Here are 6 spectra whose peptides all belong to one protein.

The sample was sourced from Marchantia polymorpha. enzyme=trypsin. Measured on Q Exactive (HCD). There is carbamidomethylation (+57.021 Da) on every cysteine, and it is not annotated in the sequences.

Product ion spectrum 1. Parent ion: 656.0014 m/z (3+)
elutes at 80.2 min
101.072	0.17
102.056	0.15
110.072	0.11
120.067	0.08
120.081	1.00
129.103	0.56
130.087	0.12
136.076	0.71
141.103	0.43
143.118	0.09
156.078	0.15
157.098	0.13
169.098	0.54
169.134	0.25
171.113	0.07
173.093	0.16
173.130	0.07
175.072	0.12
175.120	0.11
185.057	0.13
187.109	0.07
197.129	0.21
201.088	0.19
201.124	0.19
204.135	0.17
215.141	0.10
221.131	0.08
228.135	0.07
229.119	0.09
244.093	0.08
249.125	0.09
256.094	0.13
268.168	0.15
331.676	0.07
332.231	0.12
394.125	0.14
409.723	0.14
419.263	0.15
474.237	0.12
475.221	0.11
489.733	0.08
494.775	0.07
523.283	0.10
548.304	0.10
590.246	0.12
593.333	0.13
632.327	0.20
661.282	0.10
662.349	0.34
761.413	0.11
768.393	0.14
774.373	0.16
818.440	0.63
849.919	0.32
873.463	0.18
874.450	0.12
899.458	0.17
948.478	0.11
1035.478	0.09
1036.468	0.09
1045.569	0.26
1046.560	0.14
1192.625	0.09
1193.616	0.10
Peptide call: APVYDDLFGGLGVNESKGK
How sure: 99%
Close rivals: none close
Fragment assignments: 204.135 y2; 332.231 y3; 419.263 y4; 548.304 y5; 662.349 y6; 331.676 y6^2; 761.413 y7; 818.440 y8; 409.723 y8^2; 494.775 y10^2; 1045.569 y11; 523.283 y11^2; 1192.625 y12; 768.393 y15^2; 849.919 y16^2; 899.458 y17^2; 632.327 y18^3; 169.098 b2; 268.168 b3; 661.282 b6; 774.373 b7; 1035.478 b10; 129.103 y1-H2O; 130.087 y1-NH3; 187.109 y2-NH3; 141.103 a2; 143.118 internal GL-CO; 157.098 internal GV; 169.134 internal PV-CO; 171.113 internal GL; 197.129 internal PV; 201.124 internal DL-CO; 228.135 internal GGL; 229.119 internal DL; 244.093 internal NE; 394.125 internal YDD; 475.221 internal PVYD; 590.246 internal PVYDD; 102.056 imm E; 120.081 imm F; 136.076 imm Y

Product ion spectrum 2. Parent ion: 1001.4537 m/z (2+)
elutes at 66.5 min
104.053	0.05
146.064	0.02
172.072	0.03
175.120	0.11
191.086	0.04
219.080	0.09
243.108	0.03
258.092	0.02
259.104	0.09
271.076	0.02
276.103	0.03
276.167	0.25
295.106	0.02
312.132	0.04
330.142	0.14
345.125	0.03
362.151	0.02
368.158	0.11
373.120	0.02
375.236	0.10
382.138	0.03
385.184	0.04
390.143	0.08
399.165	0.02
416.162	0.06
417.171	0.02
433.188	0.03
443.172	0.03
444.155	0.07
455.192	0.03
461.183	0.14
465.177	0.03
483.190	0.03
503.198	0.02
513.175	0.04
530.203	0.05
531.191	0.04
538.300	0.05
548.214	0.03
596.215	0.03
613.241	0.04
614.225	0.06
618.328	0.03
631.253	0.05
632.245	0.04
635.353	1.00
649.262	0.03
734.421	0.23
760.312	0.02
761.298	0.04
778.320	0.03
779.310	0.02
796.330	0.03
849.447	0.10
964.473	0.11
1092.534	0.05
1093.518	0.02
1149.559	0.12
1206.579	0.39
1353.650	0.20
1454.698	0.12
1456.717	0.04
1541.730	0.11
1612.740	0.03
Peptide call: MSGNASTFGGQDDVPYVTR
How sure: 99%
Close rivals: none close
Fragment assignments: 175.120 y1; 276.167 y2; 375.236 y3; 538.300 y4; 635.353 y5; 734.421 y6; 849.447 y7; 964.473 y8; 1092.534 y9; 1149.559 y10; 1206.579 y11; 1353.650 y12; 1454.698 y13; 1541.730 y14; 219.080 b2; 276.103 b3; 390.143 b4; 461.183 b5; 548.214 b6; 649.262 b7; 796.330 b8; 618.328 y5-NH3; 258.092 b3-H2O; 373.120 b4-NH3; 443.172 b5-H2O; 444.155 b5-NH3; 530.203 b6-H2O; 531.191 b6-NH3; 631.253 b7-H2O; 778.320 b8-H2O; 779.310 b8-NH3; 191.086 a2; 362.151 a4; 433.188 a5; 172.072 internal GN; 243.108 internal GNA; 259.104 internal SGN; 330.142 internal SGNA; 104.053 imm M

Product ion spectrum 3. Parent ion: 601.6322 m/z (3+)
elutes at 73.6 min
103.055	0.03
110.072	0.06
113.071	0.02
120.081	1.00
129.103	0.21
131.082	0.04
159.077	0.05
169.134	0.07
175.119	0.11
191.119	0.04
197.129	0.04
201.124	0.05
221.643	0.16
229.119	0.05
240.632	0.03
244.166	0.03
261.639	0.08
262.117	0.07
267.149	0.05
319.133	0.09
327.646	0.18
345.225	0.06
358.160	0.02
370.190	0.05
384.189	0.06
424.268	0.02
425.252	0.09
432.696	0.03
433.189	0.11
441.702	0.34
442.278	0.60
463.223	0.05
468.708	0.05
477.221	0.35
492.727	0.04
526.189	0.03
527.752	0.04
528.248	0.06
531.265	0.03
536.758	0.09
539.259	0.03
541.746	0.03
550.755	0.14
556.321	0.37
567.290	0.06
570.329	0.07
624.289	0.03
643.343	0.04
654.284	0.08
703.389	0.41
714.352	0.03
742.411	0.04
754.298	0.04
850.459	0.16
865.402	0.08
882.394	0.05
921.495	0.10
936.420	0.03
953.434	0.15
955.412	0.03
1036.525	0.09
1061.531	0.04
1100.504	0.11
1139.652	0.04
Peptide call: KGSEHDLDAFFNPGLR
How sure: 99%
Close rivals: none close
Fragment assignments: 175.119 y1; 345.225 y3; 442.278 y4; 221.643 y4^2; 556.321 y5; 703.389 y6; 850.459 y7; 921.495 y8; 1036.525 y9; 539.259 b5; 654.284 b6; 327.646 b6^2; 384.189 b7^2; 882.394 b8; 441.702 b8^2; 953.434 b9; 477.221 b9^2; 1100.504 b10; 550.755 b10^2; 624.289 b11^2; 424.268 y4-H2O; 425.252 y4-NH3; 319.133 b6-NH3^2; 432.696 b8-H2O^2; 433.189 b8-NH3^2; 468.708 b9-NH3^2; 541.746 b10-H2O^2; 201.124 internal DL-CO; 229.119 internal DL; 262.117 internal FN; 110.072 imm H; 120.081 imm F

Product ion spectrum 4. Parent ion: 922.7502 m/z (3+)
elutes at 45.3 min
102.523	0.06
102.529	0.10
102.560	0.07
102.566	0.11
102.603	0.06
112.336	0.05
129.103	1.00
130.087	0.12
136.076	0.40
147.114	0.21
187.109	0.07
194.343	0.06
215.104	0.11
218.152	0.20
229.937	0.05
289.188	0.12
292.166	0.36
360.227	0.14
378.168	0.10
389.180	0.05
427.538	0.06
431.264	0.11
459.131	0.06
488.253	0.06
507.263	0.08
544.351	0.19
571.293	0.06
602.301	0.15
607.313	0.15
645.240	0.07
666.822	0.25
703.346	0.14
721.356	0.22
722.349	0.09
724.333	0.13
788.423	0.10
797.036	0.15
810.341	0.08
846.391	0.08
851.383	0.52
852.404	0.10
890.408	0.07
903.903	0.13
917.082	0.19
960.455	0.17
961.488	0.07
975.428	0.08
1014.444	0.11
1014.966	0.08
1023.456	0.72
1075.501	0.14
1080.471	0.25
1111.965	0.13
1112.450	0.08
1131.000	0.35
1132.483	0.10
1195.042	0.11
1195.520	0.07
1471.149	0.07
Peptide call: VDYKTNPGSNAGDDEKDGDEDLAAAAK
How sure: 99%
Close rivals: none close
Fragment assignments: 147.114 y1; 218.152 y2; 289.188 y3; 360.227 y4; 431.264 y5; 544.351 y6; 788.423 y8; 960.455 y10; 1075.501 y11; 602.301 y12^2; 666.822 y13^2; 724.333 y14^2; 1023.456 y21^2; 1080.471 y22^2; 1131.000 y23^2; 1195.042 y24^2; 797.036 y24^3; 215.104 b2; 378.168 b3; 607.313 b5; 721.356 b6; 846.391 b16^2; 903.903 b17^2; 1111.965 b21^2; 129.103 y1-H2O; 130.087 y1-NH3; 1014.444 y21-H2O^2; 488.253 b4-H2O; 703.346 b6-H2O; 1195.520 b23-NH3^2; 187.109 a2; 917.082 parent-NH3^3; 292.166 internal YK; 507.263 internal YKTN; 136.076 imm Y

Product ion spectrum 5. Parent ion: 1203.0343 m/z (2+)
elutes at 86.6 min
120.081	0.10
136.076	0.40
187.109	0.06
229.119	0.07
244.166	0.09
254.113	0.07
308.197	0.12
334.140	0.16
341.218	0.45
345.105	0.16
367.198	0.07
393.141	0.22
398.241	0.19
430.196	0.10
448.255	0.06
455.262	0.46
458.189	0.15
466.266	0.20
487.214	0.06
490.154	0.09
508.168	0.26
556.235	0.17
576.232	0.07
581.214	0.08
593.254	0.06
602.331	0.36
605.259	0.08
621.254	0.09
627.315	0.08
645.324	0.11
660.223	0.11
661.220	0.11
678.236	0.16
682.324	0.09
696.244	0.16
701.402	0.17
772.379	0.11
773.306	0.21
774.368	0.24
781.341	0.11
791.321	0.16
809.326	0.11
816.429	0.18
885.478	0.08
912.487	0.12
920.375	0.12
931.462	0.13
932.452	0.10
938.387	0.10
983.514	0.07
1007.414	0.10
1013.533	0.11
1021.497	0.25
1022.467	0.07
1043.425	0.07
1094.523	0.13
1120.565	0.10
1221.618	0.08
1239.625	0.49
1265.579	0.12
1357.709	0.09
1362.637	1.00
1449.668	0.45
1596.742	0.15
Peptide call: STYGGDDLFSPGNYDDVFGGPPK
How sure: 99%
Close rivals: none close
Fragment assignments: 244.166 y2; 341.218 y3; 398.241 y4; 455.262 y5; 602.331 y6; 701.402 y7; 816.429 y8; 931.462 y9; 1094.523 y10; 1265.579 y12; 1362.637 y13; 1449.668 y14; 1596.742 y15; 581.214 b6; 696.244 b7; 809.326 b8; 1043.425 b10; 334.140 b3-H2O; 678.236 b7-H2O; 791.321 b8-H2O; 938.387 b9-H2O; 781.341 a8; 229.119 internal DL; 345.105 internal GGDD; 393.141 internal NYD; 508.168 internal NYDD; 120.081 imm F; 136.076 imm Y

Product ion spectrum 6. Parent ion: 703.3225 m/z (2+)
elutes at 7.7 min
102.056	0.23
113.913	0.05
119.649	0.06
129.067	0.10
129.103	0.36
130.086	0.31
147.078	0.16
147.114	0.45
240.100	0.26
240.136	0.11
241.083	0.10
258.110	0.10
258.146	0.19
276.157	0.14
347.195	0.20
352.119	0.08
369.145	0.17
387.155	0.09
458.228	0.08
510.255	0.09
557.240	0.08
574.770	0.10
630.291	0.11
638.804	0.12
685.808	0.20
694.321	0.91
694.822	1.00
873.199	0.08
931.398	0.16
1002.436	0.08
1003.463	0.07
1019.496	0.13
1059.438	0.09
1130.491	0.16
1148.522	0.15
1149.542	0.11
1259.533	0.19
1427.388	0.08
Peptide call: EQEMQREQAEK
How sure: 99%
Close rivals: none close
Fragment assignments: 147.114 y1; 276.157 y2; 347.195 y3; 1019.496 y8; 510.255 y8^2; 1148.522 y9; 574.770 y9^2; 638.804 y10^2; 258.110 b2; 387.155 b3; 931.398 b7; 1059.438 b8; 1130.491 b9; 1259.533 b10; 129.103 y1-H2O; 130.086 y1-NH3; 258.146 y2-H2O; 458.228 y4-NH3; 630.291 y10-NH3^2; 240.100 b2-H2O; 241.083 b2-NH3; 369.145 b3-H2O; 557.240 b9-NH3^2; 102.056 a1; 694.321 parent-H2O^2; 694.822 parent-NH3^2

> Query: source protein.
J domain-containing protein (AXG93_2189s1230, A0A176WQV3).

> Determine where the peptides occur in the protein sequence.
MSGNASTFGGQDDVPYVTR (83-101), STYGGDDLFSPGNYDDVFGGPPK (112-134), APVYDDLFGGLGVNESKGK (155-173), VDYKTNPGSNAGDDEKDGDEDLAAAAK (508-534), KGSEHDLDAFFNPGLR (737-752), EQEMQREQAEK (837-847).

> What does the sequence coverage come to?
115 of 949 residues covered (12%).